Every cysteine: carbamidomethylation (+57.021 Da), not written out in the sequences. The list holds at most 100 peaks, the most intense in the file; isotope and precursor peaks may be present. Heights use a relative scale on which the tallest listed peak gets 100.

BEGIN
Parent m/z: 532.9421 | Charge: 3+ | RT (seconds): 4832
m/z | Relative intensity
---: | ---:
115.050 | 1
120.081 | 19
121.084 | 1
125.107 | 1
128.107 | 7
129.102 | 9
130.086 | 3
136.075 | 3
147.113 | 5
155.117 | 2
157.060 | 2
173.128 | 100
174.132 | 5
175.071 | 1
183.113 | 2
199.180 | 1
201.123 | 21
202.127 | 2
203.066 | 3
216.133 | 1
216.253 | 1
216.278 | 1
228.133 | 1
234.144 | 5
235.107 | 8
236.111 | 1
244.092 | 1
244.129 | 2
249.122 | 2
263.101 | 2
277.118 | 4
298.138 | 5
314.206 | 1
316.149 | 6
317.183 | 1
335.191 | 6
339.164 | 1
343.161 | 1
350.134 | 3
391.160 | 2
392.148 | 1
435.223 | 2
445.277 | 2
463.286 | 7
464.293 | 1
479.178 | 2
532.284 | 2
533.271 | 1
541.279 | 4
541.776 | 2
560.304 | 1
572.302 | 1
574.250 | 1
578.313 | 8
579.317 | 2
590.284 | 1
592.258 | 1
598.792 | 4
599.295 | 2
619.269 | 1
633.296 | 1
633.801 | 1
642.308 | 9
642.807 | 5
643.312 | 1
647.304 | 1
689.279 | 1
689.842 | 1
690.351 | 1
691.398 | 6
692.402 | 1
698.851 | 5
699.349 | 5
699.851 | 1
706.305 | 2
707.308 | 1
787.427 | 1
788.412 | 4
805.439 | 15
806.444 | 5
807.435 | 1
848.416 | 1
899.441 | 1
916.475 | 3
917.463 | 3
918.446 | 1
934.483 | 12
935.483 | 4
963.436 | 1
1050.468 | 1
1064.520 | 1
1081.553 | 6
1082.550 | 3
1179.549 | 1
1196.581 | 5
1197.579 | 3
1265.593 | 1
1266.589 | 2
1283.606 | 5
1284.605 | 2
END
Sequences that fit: {"SILSDFENLDKTSK": "confident, 99%"}
Theoretical neutral mass: 1595.8043 Da
Cleavages seen: 12 of 13
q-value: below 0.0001
From protein: Aminopeptidase (IGS65_002615, A0AAX1K4D9)
Protein positions: 534-547
Labelled peaks: {"120.081": "F immonium", "121.084": "F immonium iso1", "129.102": "y1-18", "130.086": "y1-17", "147.113": "y1", "173.128": "a2", "174.132": "a2 iso1", "175.071": "int(SD-28)", "183.113": "b2-18", "201.123": "b2", "202.127": "b2 iso1", "203.066": "int(SD)", "216.133": "y2-18", "228.133": "int(NL)", "234.144": "y2", "235.107": "int(DF-28)", "236.111": "int(DF-28) iso1", "244.092": "int(EN)", "244.129": "int(DK)", "249.122": "int(FE-28)", "263.101": "int(DF)", "277.118": "int(FE)", "298.138": "int(LSD-18)", "314.206": "b3", "316.149": "int(LSD)", "317.183": "y3-18", "335.191": "y3", "343.161": "int(NLD)", "350.134": "int(SDF)", "391.160": "int(FEN)", "392.148": "int(DFE)", "445.277": "y4-18", "463.286": "y4", "464.293": "y4 iso1", "479.178": "int(SDFE)", "541.279": "y9^2", "541.776": "y9^2 iso1", "560.304": "y5-18", "578.313": "y5", "579.317": "y5 iso1", "590.284": "y10-17^2", "598.792": "y10^2", "599.295": "y10^2 iso1", "642.308": "y11^2", "642.807": "y11^2 iso1", "643.312": "y11^2 iso2", "689.842": "y12-18^2", "691.398": "y6", "692.402": "y6 iso1", "698.851": "y12^2", "699.349": "y12^2 iso1", "699.851": "y12^2 iso2", "787.427": "y7-18", "788.412": "y7-17", "805.439": "y7", "806.444": "y7 iso1", "916.475": "y8-18", "917.463": "y8-17", "934.483": "y8", "935.483": "y8 iso1", "1064.520": "y9-17", "1081.553": "y9", "1082.550": "y9 iso1", "1179.549": "y10-17", "1196.581": "y10", "1197.579": "y10 iso1", "1265.593": "y11-18", "1266.589": "y11-17", "1283.606": "y11", "1284.605": "y11 iso1"}

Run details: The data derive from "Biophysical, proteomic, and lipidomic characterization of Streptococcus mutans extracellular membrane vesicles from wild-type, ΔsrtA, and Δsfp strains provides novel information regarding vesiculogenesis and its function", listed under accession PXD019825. Taxon: Streptococcus mutans serotype C. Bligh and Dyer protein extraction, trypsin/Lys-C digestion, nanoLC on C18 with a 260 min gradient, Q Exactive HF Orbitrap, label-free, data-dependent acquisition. Peptides were generated by digestion with trypsin. Measurements were performed with Q Exactive HF as the instrument.